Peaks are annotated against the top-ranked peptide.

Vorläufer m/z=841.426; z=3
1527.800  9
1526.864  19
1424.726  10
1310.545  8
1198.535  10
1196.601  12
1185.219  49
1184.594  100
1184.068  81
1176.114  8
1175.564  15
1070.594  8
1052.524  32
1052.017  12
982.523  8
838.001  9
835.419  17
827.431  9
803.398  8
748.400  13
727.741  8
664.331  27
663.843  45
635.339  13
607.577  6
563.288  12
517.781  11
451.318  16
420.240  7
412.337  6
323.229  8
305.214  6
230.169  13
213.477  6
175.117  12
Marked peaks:
ion	m/z
y(1)+	175.117
cleaved tag	305.214
b(1)+	420.240
y(9)++	517.781
y(5)+	563.288
b(3)+	635.339
y(11)++	663.843
b(4)+	748.400
y(7)-NH3+	803.398
prec-H2O+++	835.419
b(6)+	982.523
y(18)++	1052.017
b(8)+	1196.601
Candidates, best first: {"[+304.2071]-DSQLYAVDYETLTRPFSGR": "90%"}
Intensity explained: 28% | From protein: Small ribosomal subunit protein mS34 (MRPS34, P82930) | Protein positions: 30-48 | Residues the ladder does not order: S2-Q3, Y5-A6, V7-D8, Y9-E10, T11-R14, P15-G18

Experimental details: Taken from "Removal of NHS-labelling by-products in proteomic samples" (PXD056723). The study's record names Homo sapiens and Bos taurus. Sample details: strain: Expi293; material: cell line tryptic peptides; treatment: Tris quench. Proteolysis was carried out with trypsin. Which instrument and fragmentation? Orbitrap Ascend and HCD.